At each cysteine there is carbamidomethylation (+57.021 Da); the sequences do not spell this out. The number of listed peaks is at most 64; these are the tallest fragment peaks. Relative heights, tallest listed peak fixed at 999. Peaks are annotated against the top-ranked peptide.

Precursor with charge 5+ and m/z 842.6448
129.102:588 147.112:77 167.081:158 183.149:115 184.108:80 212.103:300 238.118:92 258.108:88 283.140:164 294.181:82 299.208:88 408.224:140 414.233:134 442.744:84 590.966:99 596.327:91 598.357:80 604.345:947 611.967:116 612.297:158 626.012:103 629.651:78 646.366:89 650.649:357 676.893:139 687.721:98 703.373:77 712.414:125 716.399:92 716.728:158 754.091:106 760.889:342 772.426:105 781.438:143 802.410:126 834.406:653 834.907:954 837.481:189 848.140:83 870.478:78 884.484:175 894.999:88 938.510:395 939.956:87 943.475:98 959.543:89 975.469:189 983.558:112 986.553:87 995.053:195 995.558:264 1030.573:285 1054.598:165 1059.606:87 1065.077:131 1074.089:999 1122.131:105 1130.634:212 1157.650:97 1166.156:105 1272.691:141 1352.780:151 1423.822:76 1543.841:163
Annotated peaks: 147.112 is y1+, 294.181 is y2+, 408.224 is y3+, 604.345 is y5+, 1352.780 is y11+, 676.893 is y11++, 1423.822 is y12+, 712.414 is y12++, 837.481 is y14++, 894.999 is y15++, 938.510 is y16++, 626.012 is y16+++, 995.053 is y17++, 1030.573 is y18++, 1074.089 is y19++, 716.399 is y19+++, 1130.634 is y20++, 754.091 is y20+++, 1166.156 is y21++, 848.140 is y23+++, 299.208 is b3+, 414.233 is b4+, 598.357 is b6+, 884.484 is b9+, 442.744 is b9++, 983.558 is b10+, 1054.598 is b11+, 596.327 is b12++, 703.373 is b14++, 760.889 is b15++, 834.406 is b16++, 939.956 is b18++, 975.469 is b19++, 650.649 is b19+++, 129.102 is y1-H2O+, 1543.841 is y13-NH3+, 772.426 is y13-NH3++, 986.553 is y17-NH3++, 1065.077 is y19-H2O++, 1122.131 is y20-NH3++, 1157.650 is y21-NH3++, 1272.691 is b13-H2O+, 184.108 is int(PN-CO), 212.103 is int(PN), 258.108 is int(ADA), 283.140 is int(PNA), 716.728 is y19+++ M+1, 834.907 is b16++ M+1, 995.558 is y17++ M+1
Leading candidate: KVADALTNAVAHVDDM[+15.9949]PNALSALSDLHAHKLRVDPVNFK
Confidence: near certain, 99%
PTMs: oxidation on M16
Elemental formula: C184H298N54O57S
Monoisotopic mass: 4208.1801 Da
Precursor error: +1.8 ppm
Matched intensity: 87%
Bond coverage: 24 of 38
Neutral mass: 4208.188 Da

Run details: Source organism: Homo sapiens. Sample details: clinical group: histologically normal; time: fetal; material: ovary; extract: basic reversed-phase peptide fractionation; method: basic reversed-phase fractionation, LTQ Orbitrap Elite; fraction: 02. The protease used was trypsin. Fragmented by HCD.